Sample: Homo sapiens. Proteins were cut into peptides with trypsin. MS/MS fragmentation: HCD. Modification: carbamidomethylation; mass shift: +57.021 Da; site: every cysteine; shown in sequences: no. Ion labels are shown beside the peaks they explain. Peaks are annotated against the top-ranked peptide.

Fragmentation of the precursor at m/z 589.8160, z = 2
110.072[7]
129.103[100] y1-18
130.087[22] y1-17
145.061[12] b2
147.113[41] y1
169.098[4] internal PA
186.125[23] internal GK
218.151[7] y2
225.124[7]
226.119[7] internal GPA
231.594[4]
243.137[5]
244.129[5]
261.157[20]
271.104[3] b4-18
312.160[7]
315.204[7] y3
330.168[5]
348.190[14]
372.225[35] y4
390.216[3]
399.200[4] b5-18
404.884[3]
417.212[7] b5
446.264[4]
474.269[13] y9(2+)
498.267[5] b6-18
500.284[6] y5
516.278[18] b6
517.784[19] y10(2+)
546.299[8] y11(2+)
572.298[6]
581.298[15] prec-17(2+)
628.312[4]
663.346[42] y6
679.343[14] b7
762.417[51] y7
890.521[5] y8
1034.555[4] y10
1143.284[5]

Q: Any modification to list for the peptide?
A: No, none.

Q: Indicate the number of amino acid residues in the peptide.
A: Number of residues: 12.

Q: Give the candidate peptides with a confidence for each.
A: SGSGKVYQGPAK (0.99)